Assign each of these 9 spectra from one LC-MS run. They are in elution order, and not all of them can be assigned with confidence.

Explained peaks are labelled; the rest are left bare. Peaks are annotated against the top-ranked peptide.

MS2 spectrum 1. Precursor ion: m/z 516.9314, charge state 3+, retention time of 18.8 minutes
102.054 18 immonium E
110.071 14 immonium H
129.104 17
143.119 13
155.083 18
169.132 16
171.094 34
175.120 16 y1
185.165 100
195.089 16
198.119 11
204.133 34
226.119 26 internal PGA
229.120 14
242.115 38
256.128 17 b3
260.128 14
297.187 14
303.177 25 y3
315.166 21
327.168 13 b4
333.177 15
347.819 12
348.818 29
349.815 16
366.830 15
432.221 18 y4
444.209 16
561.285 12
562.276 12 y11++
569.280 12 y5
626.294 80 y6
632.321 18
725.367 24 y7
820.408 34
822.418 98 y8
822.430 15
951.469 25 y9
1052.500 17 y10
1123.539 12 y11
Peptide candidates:
- TPGAVATEPVGHEGAR | very high
Modifications: none | Mass error: +2.0 ppm | Intensity explained: 44%
Further peaks fit a co-eluting peptide: VISTAVEEGK, 2+, precursor 516.78. Ions: y2 204.133, y3 333.177, y5 561.285, y6 632.321, y8 820.408

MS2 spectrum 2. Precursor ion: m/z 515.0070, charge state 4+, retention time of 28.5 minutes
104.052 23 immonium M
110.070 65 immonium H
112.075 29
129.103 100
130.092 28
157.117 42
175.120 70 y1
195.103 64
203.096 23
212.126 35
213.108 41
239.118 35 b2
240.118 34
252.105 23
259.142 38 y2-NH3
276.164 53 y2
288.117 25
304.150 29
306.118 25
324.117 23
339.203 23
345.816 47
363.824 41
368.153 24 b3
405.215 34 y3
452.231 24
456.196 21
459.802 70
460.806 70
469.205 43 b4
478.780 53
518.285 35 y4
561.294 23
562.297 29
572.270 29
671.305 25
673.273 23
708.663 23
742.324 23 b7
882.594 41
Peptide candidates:
- HTETMAAVKEQQNALETR | high
Modifications: none | Mass error: -0.9 ppm | Intensity explained: 29%

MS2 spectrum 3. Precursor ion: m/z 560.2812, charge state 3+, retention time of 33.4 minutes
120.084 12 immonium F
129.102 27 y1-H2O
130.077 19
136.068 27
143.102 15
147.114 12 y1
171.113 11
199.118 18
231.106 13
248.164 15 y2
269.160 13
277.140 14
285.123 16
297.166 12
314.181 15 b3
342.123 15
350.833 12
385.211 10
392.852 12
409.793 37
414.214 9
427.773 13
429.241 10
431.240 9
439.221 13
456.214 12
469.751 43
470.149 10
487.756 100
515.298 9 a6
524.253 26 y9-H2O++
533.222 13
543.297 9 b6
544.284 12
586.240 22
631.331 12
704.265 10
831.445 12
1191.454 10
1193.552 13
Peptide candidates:
- NKAAASAPEDFTEVTK | high
Modifications: none | Mass error: +0.5 ppm | Intensity explained: 18%

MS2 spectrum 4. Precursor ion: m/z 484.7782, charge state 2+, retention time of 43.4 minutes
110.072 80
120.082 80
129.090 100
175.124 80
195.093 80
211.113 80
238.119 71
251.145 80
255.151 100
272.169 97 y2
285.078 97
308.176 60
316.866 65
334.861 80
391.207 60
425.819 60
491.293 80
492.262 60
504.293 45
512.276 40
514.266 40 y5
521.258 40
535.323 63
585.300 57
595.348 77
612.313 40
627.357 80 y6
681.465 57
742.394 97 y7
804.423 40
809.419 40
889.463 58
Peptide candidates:
- LLDLGANPR | high
Modifications: none | Mass error: -3.3 ppm | Intensity explained: 14%

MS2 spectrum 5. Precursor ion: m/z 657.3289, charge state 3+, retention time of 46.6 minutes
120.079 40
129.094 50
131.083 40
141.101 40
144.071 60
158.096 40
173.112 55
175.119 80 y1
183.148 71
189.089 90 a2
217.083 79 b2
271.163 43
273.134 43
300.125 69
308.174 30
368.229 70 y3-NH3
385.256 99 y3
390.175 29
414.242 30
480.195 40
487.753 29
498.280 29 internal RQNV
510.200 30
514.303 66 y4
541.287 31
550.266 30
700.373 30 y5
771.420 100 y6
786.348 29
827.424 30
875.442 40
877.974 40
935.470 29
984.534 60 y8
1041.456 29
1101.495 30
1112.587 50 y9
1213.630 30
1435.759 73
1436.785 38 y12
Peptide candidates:
- DTTSEPARQNVAWEPIR | very high
Modifications: none | Mass error: -0.2 ppm | Intensity explained: 41%

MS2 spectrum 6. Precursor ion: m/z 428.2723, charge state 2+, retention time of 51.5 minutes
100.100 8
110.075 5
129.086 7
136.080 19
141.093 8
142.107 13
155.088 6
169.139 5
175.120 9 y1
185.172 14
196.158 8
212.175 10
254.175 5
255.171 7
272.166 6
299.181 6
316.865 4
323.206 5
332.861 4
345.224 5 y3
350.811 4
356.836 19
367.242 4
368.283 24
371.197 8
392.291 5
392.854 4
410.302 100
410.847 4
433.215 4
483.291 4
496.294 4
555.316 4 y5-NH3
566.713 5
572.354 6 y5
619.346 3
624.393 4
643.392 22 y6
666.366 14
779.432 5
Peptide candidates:
- VLANILGR | high
Modifications: none | Mass error: -4.4 ppm | Intensity explained: 12%

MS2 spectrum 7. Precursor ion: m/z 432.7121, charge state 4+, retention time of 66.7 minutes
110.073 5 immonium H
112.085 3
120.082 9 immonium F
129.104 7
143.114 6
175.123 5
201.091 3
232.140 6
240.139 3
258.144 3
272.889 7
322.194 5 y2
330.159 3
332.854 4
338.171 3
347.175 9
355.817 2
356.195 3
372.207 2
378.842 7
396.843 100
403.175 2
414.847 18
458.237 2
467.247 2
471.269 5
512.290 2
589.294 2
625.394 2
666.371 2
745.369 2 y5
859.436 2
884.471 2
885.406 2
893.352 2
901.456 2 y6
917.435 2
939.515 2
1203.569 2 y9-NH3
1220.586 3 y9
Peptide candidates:
- AAVEHFGDRFFEFR | high
Modifications: none | Mass error: -1.3 ppm | Intensity explained: 11%

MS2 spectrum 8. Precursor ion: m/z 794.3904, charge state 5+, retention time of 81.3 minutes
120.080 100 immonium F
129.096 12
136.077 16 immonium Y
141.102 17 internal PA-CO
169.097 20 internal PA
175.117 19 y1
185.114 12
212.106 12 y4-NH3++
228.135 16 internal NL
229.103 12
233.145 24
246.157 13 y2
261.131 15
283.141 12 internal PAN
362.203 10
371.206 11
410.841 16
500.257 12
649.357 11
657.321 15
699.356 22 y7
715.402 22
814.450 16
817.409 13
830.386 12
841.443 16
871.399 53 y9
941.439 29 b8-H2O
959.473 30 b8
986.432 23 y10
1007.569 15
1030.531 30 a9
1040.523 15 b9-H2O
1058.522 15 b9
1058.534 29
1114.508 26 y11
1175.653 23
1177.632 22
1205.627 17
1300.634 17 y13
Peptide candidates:
- ELYDRPANVFVAGFIGSPAMNLGTFSVKDGDATSGHAR | low

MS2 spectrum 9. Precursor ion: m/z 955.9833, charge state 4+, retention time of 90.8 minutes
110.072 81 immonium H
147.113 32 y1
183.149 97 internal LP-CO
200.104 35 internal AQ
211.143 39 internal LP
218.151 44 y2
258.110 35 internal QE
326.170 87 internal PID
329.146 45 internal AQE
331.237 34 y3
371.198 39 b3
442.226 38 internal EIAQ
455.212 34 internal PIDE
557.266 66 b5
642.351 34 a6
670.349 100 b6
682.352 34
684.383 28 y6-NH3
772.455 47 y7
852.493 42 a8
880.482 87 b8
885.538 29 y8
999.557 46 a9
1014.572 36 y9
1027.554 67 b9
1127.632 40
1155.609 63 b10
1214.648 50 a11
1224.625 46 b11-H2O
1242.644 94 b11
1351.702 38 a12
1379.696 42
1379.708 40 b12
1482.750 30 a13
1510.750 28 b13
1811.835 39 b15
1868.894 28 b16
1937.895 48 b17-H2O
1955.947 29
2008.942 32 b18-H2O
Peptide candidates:
- VDRGELPLFQSHMWDGSAVPIDENLEIAQELLAK | very high
Modifications: none | Mass error: -2.6 ppm | Intensity explained: 92%

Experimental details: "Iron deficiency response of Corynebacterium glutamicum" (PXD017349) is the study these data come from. In terms of species, the sample is from Corynebacterium glutamicum ATCC 13032. Conditions of this sample: strain: ATCC 13032; genotype: wild type; material: cells; medium: glucose minimal medium; time: late exponential phase; treatment: regular iron; dose: 36 µM iron. The peptides result from digestion with trypsin. The measurements were made on TripleTOF 6600.